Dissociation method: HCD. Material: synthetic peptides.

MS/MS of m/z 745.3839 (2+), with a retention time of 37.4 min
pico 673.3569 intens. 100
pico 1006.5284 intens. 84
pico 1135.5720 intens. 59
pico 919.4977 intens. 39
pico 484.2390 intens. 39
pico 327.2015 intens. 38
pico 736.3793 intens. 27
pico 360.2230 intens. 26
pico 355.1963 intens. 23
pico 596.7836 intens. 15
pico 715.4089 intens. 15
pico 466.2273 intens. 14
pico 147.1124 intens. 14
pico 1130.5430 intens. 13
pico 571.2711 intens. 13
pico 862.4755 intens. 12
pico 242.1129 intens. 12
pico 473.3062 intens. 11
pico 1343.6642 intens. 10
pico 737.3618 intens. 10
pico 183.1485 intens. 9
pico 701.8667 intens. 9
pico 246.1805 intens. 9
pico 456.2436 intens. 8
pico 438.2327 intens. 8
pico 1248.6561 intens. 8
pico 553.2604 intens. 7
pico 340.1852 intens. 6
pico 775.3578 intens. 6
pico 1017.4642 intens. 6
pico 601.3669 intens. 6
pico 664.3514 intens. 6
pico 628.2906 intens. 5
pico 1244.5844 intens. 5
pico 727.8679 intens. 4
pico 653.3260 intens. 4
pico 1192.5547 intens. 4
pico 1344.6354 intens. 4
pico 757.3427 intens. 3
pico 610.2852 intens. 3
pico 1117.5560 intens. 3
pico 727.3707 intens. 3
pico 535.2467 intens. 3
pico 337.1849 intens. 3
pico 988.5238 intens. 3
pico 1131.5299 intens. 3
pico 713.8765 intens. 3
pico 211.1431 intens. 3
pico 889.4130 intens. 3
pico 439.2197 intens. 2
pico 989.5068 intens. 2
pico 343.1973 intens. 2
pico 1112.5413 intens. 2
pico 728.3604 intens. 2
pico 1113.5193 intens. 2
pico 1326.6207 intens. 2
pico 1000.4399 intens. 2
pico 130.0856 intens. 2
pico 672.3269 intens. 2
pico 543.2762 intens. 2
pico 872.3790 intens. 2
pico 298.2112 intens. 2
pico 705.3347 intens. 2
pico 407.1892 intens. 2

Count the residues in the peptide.
Number of residues: 14.

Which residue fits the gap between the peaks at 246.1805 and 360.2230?
Subtraction gives 114.0425, which matches the residue mass of asparagine (N) (114.0429).

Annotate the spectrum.
147.1124,y1 +K
246.1805,y2 +V
360.2230,y3 +N
473.3062,y4 +I
601.3669,y5 +Q
715.4089,y6 +N
862.4755,y7 +F
919.4977,y8 +G
1006.5284,y9 +S
1135.5720,y10 +E
1248.6561,y11 +I
673.3569,y12(2+) +P
701.8667,y13(2+) +G
242.1129,b3 +SGP
355.1963,b4 +I
484.2390,b5 +E
571.2711,b6 +S
628.2906,b7 +G
775.3578,b8 +F
1017.4642,b10 +NQ
1130.5430,b11 +I
1244.5844,b12 +N
1343.6642,b13 +V
130.0856,y1-NH3
343.1973,y3-NH3
988.5238,y9-H2O
989.5068,y9-NH3
1117.5560,y10-H2O
664.3514,y12-H2O(2+)
337.1849,b4-H2O
466.2273,b5-H2O
553.2604,b6-H2O
610.2852,b7-H2O
757.3427,b8-H2O
872.3790,b9-NH3
1000.4399,b10-NH3
1112.5413,b11-H2O
1113.5193,b11-NH3
1326.6207,b13-NH3
327.2015,a4
456.2436,a5
543.2762,a6
736.3793,parent-H2O(2+)
183.1485,internal-PI-CO
211.1431,internal-PI
340.1852,internal-PIE

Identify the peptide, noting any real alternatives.
SGPIESGFNQINVK (0.99)

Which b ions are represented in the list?
b3, b4, b5, b6, b7, b8, b10, b11, b12 and b13.

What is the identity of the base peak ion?
The m/z 673.3569 peak is y12(2+), meaning the last 12 residues (PIESGFNQINVK), charge 2+.

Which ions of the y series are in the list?
y1, y2, y3, y4, y5, y6, y7, y8, y9, y10, y11, y12 and y13.

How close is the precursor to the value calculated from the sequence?
By calculation the m/z is 745.3859, which means an error of -2.7 ppm.